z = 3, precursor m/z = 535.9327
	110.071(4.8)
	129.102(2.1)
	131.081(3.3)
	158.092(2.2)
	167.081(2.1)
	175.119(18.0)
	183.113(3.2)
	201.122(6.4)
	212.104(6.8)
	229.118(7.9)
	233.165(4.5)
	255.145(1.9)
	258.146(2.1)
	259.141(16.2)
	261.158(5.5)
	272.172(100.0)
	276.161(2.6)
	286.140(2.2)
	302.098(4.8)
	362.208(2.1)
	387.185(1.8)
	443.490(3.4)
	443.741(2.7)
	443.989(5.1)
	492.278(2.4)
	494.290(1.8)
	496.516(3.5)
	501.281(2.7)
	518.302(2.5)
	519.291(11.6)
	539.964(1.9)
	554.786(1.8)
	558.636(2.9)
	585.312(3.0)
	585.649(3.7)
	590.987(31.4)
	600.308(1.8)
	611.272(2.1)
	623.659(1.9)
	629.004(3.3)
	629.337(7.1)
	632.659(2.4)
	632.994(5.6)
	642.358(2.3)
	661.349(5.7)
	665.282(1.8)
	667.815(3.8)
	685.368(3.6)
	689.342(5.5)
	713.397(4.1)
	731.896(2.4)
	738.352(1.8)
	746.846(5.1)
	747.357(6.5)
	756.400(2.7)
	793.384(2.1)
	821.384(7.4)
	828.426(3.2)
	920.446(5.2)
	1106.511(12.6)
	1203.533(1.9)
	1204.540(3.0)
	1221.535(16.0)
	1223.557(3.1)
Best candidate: IDGEVGNKKDYDPR, probability 99%
Mods: none; Molecular formula: C68H108N20O25; Calculated mass: 1604.7794 Da; Backbone bonds with an ion: 6 of 13; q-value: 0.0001; Source protein: Fructose-bisphosphate aldolase (Amuc_0721, B2UQ23); Residues: 298-311; Precursor neutral mass: 1604.776 Da; Residues the ladder does not order: I1-D2, E4-K8, D10-D12
Peak labels: 272.172 -> y(2); 175.119 -> y(1); 229.118 -> b(2); 201.122 -> a(2); 689.342 -> y(12)++; 302.098 -> DGE internal; 667.815 -> b(12)++; 158.092 -> y(1)-NH3; 286.140 -> b(3); 258.146 -> a(3); 793.384 -> y(6); 255.145 -> y(2)-NH3; 665.282 -> y(5)

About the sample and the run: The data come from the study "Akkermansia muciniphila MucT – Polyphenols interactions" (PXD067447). This sample is of Akkermansia muciniphila ATCC BAA-835 origin. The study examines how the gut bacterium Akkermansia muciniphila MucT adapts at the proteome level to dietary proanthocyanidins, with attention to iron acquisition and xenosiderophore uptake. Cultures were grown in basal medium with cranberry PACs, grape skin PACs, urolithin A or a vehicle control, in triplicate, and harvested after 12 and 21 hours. The digestion used trypsin. Fragmentation was carried out by HCD, with Orbitrap Exploris 480 as the instrument.